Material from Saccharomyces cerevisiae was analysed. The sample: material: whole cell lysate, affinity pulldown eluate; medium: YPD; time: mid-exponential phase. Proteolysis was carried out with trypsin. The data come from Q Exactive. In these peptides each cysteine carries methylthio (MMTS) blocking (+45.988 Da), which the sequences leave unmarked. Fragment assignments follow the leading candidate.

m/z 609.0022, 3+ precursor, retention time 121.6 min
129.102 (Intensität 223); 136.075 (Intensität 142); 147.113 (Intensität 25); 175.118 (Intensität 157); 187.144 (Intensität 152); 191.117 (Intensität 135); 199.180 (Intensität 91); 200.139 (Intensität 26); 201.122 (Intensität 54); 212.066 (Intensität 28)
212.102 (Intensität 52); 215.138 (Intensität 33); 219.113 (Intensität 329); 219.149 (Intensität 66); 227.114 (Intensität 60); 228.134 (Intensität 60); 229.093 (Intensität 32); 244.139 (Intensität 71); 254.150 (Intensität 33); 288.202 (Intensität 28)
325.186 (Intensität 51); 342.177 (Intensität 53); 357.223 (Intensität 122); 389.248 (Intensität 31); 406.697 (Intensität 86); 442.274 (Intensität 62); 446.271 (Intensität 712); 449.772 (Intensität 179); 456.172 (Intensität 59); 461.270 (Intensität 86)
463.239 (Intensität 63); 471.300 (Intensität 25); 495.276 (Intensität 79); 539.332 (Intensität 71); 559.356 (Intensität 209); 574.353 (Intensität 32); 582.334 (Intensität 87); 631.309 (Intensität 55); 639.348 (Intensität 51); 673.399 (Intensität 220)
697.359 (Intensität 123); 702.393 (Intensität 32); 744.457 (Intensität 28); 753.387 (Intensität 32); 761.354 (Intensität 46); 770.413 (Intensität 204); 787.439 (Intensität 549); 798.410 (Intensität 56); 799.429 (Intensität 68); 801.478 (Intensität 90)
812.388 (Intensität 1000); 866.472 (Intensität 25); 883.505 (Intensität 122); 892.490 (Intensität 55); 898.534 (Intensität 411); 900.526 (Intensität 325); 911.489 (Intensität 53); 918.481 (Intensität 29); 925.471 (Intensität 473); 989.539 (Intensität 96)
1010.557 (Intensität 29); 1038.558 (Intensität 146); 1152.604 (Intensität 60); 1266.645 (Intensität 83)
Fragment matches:
175.118,y1
187.144,int(TL-CO)
200.139,int(LN-CO)
215.138,int(TL)
227.114,b2-NH3
228.134,int(LN)
229.093,int(NN)
244.139,b2
288.202,y2
342.177,int(LNN)
357.223,b3
389.248,y3
406.697,b7++
446.271,y4
456.172,int(PQDD)
463.239,b8++
559.356,y5
582.334,b5
673.399,y6
697.359,b6
770.413,y7-NH3
787.439,y7
812.388,b7
883.505,y8-NH3
900.526,y8
925.471,b8
1010.557,a9
1038.558,b9
1152.604,b10
1266.645,b11
Best hit: SRLPQDDILNNIGTLR [near certain, 99%]
Modified residues: none
Monoisotopic mass: 1823.9854 Da
Explained intensity: 65%
Bond coverage: 13 of 15
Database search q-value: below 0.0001
Protein: Nucleolar pre-ribosomal-associated protein 1 (URB1, P34241)
Measured neutral mass: 1823.985 Da